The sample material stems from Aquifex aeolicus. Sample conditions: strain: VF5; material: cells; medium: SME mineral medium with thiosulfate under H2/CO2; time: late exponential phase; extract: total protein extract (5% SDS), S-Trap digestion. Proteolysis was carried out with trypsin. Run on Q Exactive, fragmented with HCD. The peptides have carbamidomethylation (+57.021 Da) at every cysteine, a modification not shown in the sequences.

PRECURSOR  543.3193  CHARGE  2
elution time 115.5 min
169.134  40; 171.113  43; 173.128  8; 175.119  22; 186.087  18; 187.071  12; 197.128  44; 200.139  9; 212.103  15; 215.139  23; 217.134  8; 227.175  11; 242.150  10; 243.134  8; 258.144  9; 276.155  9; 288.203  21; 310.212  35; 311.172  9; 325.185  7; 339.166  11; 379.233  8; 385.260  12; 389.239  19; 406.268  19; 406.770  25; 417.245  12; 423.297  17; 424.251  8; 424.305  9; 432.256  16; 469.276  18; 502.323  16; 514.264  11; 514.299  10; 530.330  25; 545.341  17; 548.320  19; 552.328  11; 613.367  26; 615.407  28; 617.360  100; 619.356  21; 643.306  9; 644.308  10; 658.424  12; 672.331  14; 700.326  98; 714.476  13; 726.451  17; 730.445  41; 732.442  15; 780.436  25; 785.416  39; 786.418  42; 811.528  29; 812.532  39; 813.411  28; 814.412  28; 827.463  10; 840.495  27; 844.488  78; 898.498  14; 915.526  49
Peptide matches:
* GLANLSLELR (0.99)
Mods: none | Precursor error: -0.0 ppm | Explained intensity: 31% | Source protein: 6,7-dimethyl-8-ribityllumazine synthase (ribH, O66529) | Residues: 99-108 | Taxon: Aquifex aeolicus | Residues the ladder does not order: G1-L2
Labelled peaks: b2 at 171.11, y1 at 175.12, b3 at 242.15, y2 at 288.20, b4-NH3 at 339.17, y3 at 417.25, b5 at 469.28, y4 at 530.33, y5 at 617.36, y6 at 730.45, y7-NH3 at 827.46, y7 at 844.49, y8-NH3 at 898.50, y8 at 915.53
Likely also present: RVEEEGLPVIILEK, charge 3, m/z 541.98; its peaks: y2 at 276.16, y3 at 389.24, y4 at 502.32, b4 at 514.26, y5 at 615.41, b5 at 643.31, b6 at 700.33, y6 at 714.48, y7 at 811.53, b7 at 813.41